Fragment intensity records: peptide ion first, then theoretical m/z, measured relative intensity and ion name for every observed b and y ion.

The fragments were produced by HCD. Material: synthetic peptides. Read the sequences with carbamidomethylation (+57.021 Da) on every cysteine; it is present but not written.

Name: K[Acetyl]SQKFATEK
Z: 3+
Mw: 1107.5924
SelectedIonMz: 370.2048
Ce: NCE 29
m/z (Th)  RA  ion
147.113  9999  y1
258.145  6298  b2
276.155  2400  y2
298.158  400  y5++
377.203  5097  y3
386.203  1999  b3
417.229  1899  b7++
448.240  6699  y4
469.751  4399  y8++
481.751  600  b8++
595.309  4699  y5
723.404  2400  y6
END

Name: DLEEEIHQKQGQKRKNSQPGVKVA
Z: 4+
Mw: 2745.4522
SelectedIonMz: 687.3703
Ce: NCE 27
m/z (Th)  RA  ion
189.123  2106  y2
229.118  4211  b2
317.218  1053  y3
358.161  1053  b3
570.361  1578  y6
616.246  526  b5
627.697  1053  y17+++
673.384  2106  y18+++
711.078  1578  y19+++
726.373  1578  b18+++
748.936  526  y14++
754.093  1578  y20+++
797.107  4736  y21+++
810.754  6840  b21+++
812.966  526  y15++
840.121  9999  y22+++
853.453  3684  b22+++
END

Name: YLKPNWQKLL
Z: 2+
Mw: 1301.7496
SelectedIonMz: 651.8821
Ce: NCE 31
m/z (Th)  RA  ion
245.186  2717  y2
277.155  2610  b2
373.281  2934  y3
513.808  2500  y8++
570.350  652  y9++
586.335  3152  b9++
616.345  761  b5
802.425  1739  b6
898.515  9999  y7
930.483  3913  b7
1026.609  3369  y8
1058.578  2174  b8
END

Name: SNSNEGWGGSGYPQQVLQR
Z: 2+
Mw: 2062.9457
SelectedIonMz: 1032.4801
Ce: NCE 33
m/z (Th)  RA  ion
175.119  1000  y1
202.082  1000  b2
289.114  300  b3
303.178  1100  y2
403.157  200  b4
416.262  2300  y3
515.330  1000  y4
532.200  800  b5
589.221  300  b6
643.389  800  y5
771.447  300  y6
775.301  400  b7
832.322  400  b8
868.500  9999  y7
1031.563  900  y8
1088.585  2099  y9
1175.617  1200  y10
1196.460  200  b12
1232.638  1999  y11
1289.660  6401  y12
1475.739  1000  y13
1532.760  1500  y14
END

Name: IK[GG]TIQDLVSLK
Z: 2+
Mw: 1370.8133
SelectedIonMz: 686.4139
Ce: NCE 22
m/z (Th)  RA  ion
147.113  1000  y1
260.197  500  y2
347.229  2700  y3
356.229  4499  b2
446.297  500  y4
457.277  1400  b3
513.303  200  b8++
556.819  200  b9++
559.381  900  y5
570.361  700  b4
629.872  3899  y10++
674.408  900  y6
698.420  500  b5
802.467  1500  y7
813.446  800  b6
915.551  1899  y8
926.531  500  b7
1016.599  9999  y9
1025.599  1800  b8
1112.631  400  b9
1225.715  700  b10
END

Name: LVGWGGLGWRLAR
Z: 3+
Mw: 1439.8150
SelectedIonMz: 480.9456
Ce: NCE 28
m/z (Th)  RA  ion
175.119  100  y1
213.160  600  b2
493.288  1000  y9++
586.328  600  y10++
614.839  9999  y11++
664.373  1200  y12++
END

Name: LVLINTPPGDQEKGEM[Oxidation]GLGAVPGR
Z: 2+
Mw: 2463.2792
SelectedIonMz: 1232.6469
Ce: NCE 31
m/z (Th)  RA  ion
175.119  752  y1
213.160  6127  b2
232.140  323  y2
326.244  7416  b3
329.193  9032  y3
428.262  2365  y4
439.328  1290  b4
499.299  430  y5
553.371  538  b5
556.320  1398  y6
654.419  1183  b6
669.404  215  y7
726.426  968  y8
751.471  215  b7
857.415  645  y17++
873.461  645  y9
898.448  107  b17++
905.941  9999  y18++
956.465  1398  y19++
1002.504  215  y10
1013.487  645  y20++
1059.525  1183  y11
1070.029  645  y21++
1126.571  645  y22++
1187.620  645  y12
1277.674  215  b12
1316.663  323  y13
1444.721  968  y14
1616.770  430  y16
1713.823  968  y17
1810.875  2795  y18
1911.923  323  y19
END